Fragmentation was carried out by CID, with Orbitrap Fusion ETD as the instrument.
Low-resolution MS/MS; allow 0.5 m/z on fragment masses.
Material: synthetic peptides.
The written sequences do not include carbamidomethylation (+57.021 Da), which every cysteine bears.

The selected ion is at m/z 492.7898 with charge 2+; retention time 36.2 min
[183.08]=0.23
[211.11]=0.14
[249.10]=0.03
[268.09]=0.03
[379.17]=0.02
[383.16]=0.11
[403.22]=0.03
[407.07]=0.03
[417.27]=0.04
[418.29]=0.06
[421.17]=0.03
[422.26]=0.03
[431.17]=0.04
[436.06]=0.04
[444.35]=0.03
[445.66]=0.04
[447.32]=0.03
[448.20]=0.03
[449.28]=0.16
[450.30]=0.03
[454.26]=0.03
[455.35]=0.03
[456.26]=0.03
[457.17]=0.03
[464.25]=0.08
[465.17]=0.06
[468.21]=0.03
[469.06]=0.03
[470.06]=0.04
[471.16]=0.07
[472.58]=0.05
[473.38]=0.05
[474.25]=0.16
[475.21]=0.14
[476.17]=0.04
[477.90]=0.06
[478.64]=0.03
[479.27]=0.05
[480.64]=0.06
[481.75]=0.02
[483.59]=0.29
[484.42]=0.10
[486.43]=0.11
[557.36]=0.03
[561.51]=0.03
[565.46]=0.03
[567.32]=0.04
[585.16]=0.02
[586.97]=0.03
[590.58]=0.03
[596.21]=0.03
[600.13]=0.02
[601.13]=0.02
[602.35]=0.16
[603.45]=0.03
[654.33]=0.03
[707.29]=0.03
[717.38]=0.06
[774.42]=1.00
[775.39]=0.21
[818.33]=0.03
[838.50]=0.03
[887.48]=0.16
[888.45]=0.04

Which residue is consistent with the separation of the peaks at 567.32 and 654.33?
A gap of 87.01 fits serine (S), residue mass 87.03.

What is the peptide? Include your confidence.
1. PLGDIASLAK | near certain, 99%

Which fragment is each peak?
{"183.08": "a2", "211.11": "b2", "268.09": "b3", "383.16": "b4", "418.29": "y4", "468.21": "a5", "483.59": "precursor-H2O++", "567.32": "b6", "602.35": "y6", "603.45": "y6 13C", "654.33": "b7", "717.38": "y7", "774.42": "y8", "775.39": "y8 13C", "838.50": "b9", "887.48": "y9", "888.45": "y9 13C"}

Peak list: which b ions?
b2, b3, b4, b6, b7 and b9.

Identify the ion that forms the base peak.
At m/z 774.42 the ion is y8, which denotes the last 8 residues (GDIASLAK), charge 1+.

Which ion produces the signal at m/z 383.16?
Ion b4 is the peak at m/z 383.16: the first 4 residues (PLGD), charge 1+.

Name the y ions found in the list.
y4, y6, y7, y8 and y9.